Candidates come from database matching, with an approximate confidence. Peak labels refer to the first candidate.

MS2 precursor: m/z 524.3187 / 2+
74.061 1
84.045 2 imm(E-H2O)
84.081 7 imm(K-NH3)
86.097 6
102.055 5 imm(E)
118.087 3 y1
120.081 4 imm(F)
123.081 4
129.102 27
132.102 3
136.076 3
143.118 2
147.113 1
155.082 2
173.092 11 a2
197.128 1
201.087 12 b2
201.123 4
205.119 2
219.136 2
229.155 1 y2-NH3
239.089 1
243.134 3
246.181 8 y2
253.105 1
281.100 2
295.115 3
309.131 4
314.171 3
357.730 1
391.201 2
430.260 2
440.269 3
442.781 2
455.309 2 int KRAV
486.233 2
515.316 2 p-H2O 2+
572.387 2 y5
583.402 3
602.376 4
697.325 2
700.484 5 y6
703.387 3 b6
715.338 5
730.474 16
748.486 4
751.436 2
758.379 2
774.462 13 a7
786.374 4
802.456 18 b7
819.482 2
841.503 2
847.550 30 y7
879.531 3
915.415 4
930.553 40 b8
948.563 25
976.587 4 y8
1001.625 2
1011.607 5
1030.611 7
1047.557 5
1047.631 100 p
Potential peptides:
* AEFKRAVKV [99%]
Formula: C48H82N14O12 | Matched intensity: 60% | Bonds covered: 7 of 8 | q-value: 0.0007 | Protein match: Calcium uptake protein 2, mitochondrial (MICU2, Q8IYU8) | Location: 348-356 | Organism: Homo sapiens | Measured neutral mass: 1046.623 Da | Stretches of unproven order: R5-A6

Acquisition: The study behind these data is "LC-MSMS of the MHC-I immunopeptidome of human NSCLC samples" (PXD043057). The sample comes from Homo sapiens. No protease step here; the peptides were measured undigested. Analysis was carried out on orbitrap.